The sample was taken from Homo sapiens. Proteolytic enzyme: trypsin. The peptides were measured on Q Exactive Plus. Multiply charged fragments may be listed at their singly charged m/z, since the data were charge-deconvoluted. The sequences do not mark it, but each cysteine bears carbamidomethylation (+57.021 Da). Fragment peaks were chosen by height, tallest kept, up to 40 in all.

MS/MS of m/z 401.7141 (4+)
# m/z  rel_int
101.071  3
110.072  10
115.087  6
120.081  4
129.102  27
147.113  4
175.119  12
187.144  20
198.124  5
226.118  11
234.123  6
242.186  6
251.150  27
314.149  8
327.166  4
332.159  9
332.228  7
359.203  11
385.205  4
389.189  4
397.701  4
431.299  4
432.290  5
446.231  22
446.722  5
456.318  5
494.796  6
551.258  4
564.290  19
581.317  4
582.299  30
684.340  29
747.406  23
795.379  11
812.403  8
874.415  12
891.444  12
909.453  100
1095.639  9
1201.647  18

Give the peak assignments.
101.07 imm. Q, 110.07 imm. H, 120.08 imm. F, 175.12 y1, 198.12 internal PQ-CO, 226.12 internal PQ, 251.15 b2, 314.15 internal PFS-H2O, 327.17 internal PQT, 332.16 internal PFS, 359.20 y3, 397.70 y7-H2O++, 446.23 y4, 446.72 y8-NH3++, 551.26 internal PQTHS, 564.29 b5-H2O, 582.30 b5, 684.34 y6, 795.38 y7-NH3, 812.40 y7, 891.44 y8-H2O, 909.45 y8

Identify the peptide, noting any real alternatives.
LHPFSLPQTHSPSR 99%

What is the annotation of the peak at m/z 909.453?
Assignment for m/z 909.453: y8, i.e. the last 8 residues (PQTHSPSR), charge 1+.